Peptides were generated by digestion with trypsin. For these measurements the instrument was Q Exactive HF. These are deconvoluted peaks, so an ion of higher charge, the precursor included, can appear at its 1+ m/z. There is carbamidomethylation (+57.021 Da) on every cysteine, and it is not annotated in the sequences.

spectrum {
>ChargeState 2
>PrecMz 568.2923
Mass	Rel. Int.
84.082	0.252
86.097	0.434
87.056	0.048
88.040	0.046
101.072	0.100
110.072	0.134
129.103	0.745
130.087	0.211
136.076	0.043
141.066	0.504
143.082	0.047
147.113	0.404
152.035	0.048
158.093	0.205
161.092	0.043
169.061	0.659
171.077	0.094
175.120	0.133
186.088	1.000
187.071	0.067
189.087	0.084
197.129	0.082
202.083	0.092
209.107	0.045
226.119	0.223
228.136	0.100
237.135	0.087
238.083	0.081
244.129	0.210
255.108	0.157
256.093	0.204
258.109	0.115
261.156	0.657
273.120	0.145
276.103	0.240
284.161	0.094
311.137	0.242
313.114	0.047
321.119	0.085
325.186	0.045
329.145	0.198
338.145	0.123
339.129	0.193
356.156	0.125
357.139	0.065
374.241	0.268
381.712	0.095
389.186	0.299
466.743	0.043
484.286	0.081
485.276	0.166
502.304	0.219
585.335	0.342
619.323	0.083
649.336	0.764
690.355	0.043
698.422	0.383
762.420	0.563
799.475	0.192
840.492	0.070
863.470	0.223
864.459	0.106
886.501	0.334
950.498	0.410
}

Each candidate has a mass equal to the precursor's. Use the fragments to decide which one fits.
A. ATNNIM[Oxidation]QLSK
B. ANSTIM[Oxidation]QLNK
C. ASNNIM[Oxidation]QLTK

The answer is ANSTIM[Oxidation]QLNK, option B. Matched ions (b and y): 1 for A, 11 for B and 3 for C.

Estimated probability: 99%
Matched peaks:
84.082: K-NH3 immonium
86.097: L/I immonium
87.056: N immonium
101.072: Q immonium
129.103: y1-H2O
130.087: y1-NH3
147.113: y1
158.093: a2
161.092: int(ST-CO)
169.061: b2-NH3
171.077: int(ST-H2O)
186.088: b2
189.087: int(ST)
202.083: int(NS)
228.136: int(LN)
244.129: y2-NH3
255.108: b3-H2O
256.093: b3-NH3
261.156: y2
273.120: b3
276.103: int(M[Oxidation]Q)
356.156: b4-H2O
357.139: b4-NH3
374.241: y3
381.712: y6^2
389.186: int(IM[Oxidation]Q)
484.286: y4-H2O
485.276: y4-NH3
502.304: y4
585.335: y5-CH4SO
649.336: y5
698.422: y6-CH4SO
762.420: y6
799.475: y7-CH4SO
863.470: y7
886.501: y8-CH4SO
950.498: y8